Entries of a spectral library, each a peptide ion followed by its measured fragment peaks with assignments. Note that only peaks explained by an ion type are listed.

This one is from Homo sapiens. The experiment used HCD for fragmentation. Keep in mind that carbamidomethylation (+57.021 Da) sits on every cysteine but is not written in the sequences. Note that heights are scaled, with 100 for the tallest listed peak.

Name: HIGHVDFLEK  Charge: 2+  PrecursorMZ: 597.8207
223.156 | 100 a2; 944.487 | 85 y8; 251.151 | 55 b2
110.072 | 48 Imm-H; 536.310 | 21 y4; 403.702 | 20 b7^2
258.146 | 20 y2-H2O; 147.113 | 18 y1; 659.328 | 18 b6
806.397 | 18 b7; 276.156 | 17 y2; 330.168 | 17 b6^2
1057.570 | 15 y9; 651.336 | 14 y5; 129.103 | 14 y1-H2O
919.481 | 13 b8; 1048.524 | 12 b9; 130.087 | 12 y1-NH3
750.406 | 11 y6; 409.184 | 11 GHVD internal; 529.290 | 10 y9^2
460.244 | 8 b8^2; 887.465 | 8 y7; 544.301 | 8 b5
308.173 | 7 b3; 195.089 | 7 GH internal; 290.162 | 7 b3-H2O
389.240 | 7 y3; 445.233 | 7 b4; 891.486 | 6 a8
120.081 | 6 Imm-F; 524.767 | 5 b9^2; 444.237 | 5 y7^2
778.404 | 5 a7; 294.156 | 5 GHV internal; 472.747 | 5 y8^2
588.814 | 4 precursor-H2O^2; 926.477 | 4 y8-H2O; 417.236 | 4 a4
516.308 | 3 a5; 1020.528 | 3 a9; 243.134 | 2 LE internal
261.161 | 2 FL internal; 407.241 | 2 IGHV internal; 352.162 | 2 HVD internal
376.189 | 2 DFL internal; 167.093 | 2 GH-CO internal; 233.165 | 2 FL-CO internal
263.104 | 2 DF internal; 362.172 | 2 VDF internal; 499.228 | 2 HVDF internal
237.136 | 1 HV internal; 901.469 | 1 b8-H2O; 215.140 | 1 LE-CO internal
235.108 | 1 DF-CO internal
Match probability: 0.99

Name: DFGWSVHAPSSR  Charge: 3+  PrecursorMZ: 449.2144
235.107 | 100 a2; 120.081 | 40 Imm-F; 542.271 | 33 y10^2
446.234 | 32 y4; 654.332 | 29 y6; 517.274 | 27 y5
327.668 | 26 y6^2; 420.720 | 19 y8^2; 110.072 | 15 Imm-H
840.431 | 13 y8; 513.758 | 11 y9^2; 244.108 | 11 GW internal
159.092 | 10 Imm-W; 216.114 | 8 GW-CO internal; 263.103 | 4 b2
753.400 | 3 y7; 175.120 | 3 y1; 209.104 | 3 HA internal
Match probability: 0.99

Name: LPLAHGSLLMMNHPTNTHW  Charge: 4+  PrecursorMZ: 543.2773
110.072 | 100 Imm-H; 755.352 | 71 y6; 199.182 | 62 LL-CO internal
686.337 | 43 y18^3; 634.774 | 38 y10^2; 183.151 | 33 a2
211.146 | 23 b2; 676.383 | 23 b7; 789.462 | 21 b8
159.093 | 20 Imm-W; 342.158 | 19 y2; 378.178 | 19 y6^2
691.315 | 18 y11^2; 205.099 | 17 y1; 569.255 | 16 y9^2
820.382 | 16 y14^2 iso1; 551.260 | 16 PTNTH internal; 592.616 | 16 y15^3
227.176 | 15 LL internal; 282.183 | 14 PLA internal; 653.981 | 13 y17^3
515.009 | 13 y18^4; 819.882 | 12 y14^2; 563.298 | 12 PLAHGS internal
209.105 | 12 AH internal; 446.710 | 12 y7^2; 419.245 | 11 PLAH internal
616.295 | 10 y16^3; 737.342 | 10 y6-H2O; 515.255 | 10 y18^4 iso1
888.411 | 9 y15^2; 338.695 | 9 b7^2; 658.377 | 9 b7-H2O
329.689 | 8 b7-H2O^2; 747.857 | 8 y12^2; 791.370 | 7 y13^2
1006.458 | 7 y8; 771.456 | 7 b8-H2O; 892.408 | 4 y7
395.238 | 4 b8^2; 181.110 | 4 AH-CO internal; 322.189 | 4 LAH internal
476.269 | 4 PLAHG internal
Match probability: 0.99